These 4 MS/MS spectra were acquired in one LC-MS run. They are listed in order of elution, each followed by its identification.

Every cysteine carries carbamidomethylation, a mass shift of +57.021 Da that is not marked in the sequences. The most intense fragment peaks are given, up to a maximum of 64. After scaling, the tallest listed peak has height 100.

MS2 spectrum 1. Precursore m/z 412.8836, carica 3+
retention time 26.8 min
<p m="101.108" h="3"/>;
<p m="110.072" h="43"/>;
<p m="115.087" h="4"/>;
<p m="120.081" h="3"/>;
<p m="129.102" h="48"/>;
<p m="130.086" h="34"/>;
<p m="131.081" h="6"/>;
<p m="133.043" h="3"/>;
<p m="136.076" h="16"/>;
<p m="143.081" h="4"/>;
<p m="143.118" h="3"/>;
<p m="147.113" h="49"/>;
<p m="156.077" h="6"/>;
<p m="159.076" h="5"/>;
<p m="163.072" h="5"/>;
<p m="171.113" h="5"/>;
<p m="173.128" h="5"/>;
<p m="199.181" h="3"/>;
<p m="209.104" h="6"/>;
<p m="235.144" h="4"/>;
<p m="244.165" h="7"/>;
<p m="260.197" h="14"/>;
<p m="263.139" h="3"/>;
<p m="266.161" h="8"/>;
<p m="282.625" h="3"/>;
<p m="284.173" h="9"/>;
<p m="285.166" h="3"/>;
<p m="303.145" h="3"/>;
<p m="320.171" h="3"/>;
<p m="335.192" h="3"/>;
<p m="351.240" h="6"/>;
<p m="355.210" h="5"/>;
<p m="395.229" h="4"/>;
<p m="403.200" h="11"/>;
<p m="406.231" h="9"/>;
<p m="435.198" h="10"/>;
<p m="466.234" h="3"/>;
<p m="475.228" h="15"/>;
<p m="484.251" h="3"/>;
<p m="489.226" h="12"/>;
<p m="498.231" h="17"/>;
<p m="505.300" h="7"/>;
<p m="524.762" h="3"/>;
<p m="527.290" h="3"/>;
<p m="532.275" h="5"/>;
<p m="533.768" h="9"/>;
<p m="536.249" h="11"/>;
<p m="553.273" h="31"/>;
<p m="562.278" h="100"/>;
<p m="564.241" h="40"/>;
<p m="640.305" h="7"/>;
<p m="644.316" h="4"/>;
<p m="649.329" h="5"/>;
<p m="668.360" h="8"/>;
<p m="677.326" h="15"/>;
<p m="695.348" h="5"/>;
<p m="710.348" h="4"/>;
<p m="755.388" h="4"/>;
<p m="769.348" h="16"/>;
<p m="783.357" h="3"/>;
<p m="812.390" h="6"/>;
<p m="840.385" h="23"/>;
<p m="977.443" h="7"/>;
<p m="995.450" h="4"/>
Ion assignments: 147.113 [y1], 284.173 [y2], 355.210 [y3], 484.251 [y4], 710.348 [y6], 533.768 [y9++], 562.278 [y10++], 171.113 [b2], 527.290 [b5], 129.102 [y1-H2O], 130.086 [y1-NH3], 266.161 [y2-H2O], 524.762 [y9-H2O++], 553.273 [y10-H2O++], 143.118 [a2], 209.104 [AH internal], 285.166 [GAR internal], 564.241 [PEEAH internal], 101.108 [imm(K)], 110.072 [imm(H)]
Candidate sequences:
1) IGAREPEEAHK 99%

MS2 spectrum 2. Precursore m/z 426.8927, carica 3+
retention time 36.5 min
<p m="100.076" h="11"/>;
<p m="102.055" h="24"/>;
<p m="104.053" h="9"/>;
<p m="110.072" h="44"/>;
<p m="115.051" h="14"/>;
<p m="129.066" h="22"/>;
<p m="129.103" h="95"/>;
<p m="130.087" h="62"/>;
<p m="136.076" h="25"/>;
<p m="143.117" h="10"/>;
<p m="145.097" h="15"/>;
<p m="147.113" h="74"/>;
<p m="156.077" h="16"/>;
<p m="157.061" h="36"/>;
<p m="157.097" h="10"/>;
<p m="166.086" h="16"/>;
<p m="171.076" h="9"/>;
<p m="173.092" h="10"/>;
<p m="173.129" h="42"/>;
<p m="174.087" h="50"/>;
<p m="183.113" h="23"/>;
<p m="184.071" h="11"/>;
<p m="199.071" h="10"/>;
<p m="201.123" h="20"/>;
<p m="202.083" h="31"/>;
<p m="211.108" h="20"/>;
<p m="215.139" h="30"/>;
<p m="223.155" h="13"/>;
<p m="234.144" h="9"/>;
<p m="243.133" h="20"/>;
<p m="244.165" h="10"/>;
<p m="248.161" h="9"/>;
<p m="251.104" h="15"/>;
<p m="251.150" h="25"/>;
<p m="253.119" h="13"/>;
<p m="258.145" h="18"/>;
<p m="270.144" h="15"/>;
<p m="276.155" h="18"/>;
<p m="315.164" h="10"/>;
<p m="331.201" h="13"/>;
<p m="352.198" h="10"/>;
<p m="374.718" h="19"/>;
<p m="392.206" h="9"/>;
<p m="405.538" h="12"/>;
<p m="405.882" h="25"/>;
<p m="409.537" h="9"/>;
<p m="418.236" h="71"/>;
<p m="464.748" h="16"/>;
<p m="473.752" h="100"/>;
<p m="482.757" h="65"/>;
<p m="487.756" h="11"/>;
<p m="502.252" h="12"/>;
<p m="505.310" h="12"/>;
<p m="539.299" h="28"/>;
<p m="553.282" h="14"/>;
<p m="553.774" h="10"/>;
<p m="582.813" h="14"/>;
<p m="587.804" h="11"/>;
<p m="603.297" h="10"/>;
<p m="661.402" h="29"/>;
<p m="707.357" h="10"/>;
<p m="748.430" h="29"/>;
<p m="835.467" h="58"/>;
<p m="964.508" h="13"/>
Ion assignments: 147.113 [y1], 248.161 [y2], 505.310 [y4], 661.402 [y6], 331.201 [y6++], 748.430 [y7], 374.718 [y7++], 835.467 [y8], 418.236 [y8++], 964.508 [y9], 482.757 [y9++], 539.299 [y10++], 582.813 [y11++], 202.083 [b2], 315.164 [b3], 129.103 [y1-H2O], 130.087 [y1-NH3], 473.752 [y9-H2O++], 184.071 [b2-H2O], 174.087 [a2], 157.097 [GV internal], 173.129 [SL-CO internal], 183.113 [SL-H2O internal], 201.123 [SL internal], 215.139 [LE-CO internal], 243.133 [LE internal], 102.055 [imm(E)]
Candidate sequences:
1) NSLESSGVRTTK 99%

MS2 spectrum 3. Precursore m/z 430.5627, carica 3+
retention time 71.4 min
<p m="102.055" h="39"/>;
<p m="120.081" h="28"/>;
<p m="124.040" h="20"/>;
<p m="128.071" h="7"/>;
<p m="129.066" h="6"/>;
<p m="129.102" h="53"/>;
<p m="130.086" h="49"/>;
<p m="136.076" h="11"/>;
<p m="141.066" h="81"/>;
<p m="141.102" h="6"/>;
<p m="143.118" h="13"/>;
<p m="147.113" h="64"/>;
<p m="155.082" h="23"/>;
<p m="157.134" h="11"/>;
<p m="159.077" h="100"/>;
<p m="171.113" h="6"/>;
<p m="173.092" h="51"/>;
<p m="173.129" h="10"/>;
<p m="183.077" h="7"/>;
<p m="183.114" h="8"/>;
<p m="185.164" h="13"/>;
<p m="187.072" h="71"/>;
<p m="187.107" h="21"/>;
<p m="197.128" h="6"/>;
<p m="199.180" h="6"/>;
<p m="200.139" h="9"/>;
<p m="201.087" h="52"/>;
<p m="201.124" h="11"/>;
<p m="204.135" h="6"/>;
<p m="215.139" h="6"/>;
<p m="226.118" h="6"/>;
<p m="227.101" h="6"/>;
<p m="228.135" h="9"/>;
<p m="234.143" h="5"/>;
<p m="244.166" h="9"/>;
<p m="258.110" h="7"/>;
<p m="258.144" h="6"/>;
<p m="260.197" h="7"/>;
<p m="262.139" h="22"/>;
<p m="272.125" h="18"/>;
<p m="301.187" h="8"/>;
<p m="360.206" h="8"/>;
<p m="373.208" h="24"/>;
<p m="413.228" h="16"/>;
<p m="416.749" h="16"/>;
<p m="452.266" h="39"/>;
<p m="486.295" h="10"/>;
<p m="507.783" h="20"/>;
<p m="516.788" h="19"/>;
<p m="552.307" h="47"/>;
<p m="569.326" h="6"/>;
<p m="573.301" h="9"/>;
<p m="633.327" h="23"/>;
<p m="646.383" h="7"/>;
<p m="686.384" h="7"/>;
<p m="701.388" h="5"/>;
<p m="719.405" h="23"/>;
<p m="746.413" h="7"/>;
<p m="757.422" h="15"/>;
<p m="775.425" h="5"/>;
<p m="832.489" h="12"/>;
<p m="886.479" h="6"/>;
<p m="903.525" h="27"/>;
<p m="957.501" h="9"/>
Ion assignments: 147.113 [y1], 262.139 [y2], 719.405 [y6], 360.206 [y6++], 832.489 [y7], 416.749 [y7++], 903.525 [y8], 452.266 [y8++], 516.788 [y9++], 552.307 [y10++], 187.072 [b2], 258.110 [b3], 129.102 [y1-H2O], 130.086 [y1-NH3], 701.388 [y6-H2O], 507.783 [y9-H2O++], 159.077 [a2], 173.092 [EA-CO internal], 173.129 [LS-CO internal], 183.077 [EA-H2O internal], 183.114 [LS-H2O internal], 197.128 [TL-H2O internal], 201.087 [EA internal], 201.124 [LS internal], 215.139 [TL internal], 272.125 [AEA internal], 102.055 [imm(E)]
Candidate sequences:
1) GEAEALSRTLDK 99%

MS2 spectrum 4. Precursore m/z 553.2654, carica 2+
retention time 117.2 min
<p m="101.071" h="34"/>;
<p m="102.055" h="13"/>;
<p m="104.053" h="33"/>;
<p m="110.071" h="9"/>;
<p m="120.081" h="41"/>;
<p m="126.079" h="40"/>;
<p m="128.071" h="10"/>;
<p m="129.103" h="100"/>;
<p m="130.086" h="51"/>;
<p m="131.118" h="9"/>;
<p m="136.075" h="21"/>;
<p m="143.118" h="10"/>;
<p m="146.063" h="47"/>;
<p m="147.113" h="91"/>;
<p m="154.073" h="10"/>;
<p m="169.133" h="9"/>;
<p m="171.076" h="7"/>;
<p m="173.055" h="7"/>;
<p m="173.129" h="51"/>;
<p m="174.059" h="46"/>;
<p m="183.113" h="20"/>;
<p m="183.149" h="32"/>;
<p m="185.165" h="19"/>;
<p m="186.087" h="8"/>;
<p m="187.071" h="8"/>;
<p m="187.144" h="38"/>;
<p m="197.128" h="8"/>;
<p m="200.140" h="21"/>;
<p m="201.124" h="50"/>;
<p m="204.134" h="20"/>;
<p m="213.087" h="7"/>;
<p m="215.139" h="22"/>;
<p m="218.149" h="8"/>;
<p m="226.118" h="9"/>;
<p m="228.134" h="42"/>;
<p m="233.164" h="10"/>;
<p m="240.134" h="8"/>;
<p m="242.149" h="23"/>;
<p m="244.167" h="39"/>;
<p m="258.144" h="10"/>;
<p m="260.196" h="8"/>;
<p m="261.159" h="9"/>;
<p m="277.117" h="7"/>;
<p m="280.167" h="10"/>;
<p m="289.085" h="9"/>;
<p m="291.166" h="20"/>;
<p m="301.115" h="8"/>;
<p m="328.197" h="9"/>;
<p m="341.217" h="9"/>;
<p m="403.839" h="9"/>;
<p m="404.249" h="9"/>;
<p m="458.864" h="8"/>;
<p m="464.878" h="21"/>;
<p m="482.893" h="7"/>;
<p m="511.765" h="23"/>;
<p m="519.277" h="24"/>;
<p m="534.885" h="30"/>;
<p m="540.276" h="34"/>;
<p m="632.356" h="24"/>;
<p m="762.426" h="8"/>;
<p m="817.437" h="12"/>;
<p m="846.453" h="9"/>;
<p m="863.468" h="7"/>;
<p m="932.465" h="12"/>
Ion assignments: 147.113 [y1], 204.134 [y2], 291.166 [y3], 404.249 [y4], 519.277 [y5], 632.356 [y6], 817.437 [y8], 129.103 [y1-H2O], 130.086 [y1-NH3], 240.134 [LSG-H2O internal], 258.144 [LSG internal], 101.071 [imm(Q)], 104.053 [imm(M)]
Candidate sequences:
1) (carb)-MNGQLDLSGK 90%

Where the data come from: Taxonomy: Homo sapiens. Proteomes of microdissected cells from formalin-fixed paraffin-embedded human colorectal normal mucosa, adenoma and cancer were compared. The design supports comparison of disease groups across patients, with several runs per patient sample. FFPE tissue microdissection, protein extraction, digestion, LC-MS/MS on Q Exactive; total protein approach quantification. The sample: material: colorectal tissue, microdissected cells (FFPE); clinical group: adenoma. The digestion used trypsin. Fragmentation mode: HCD.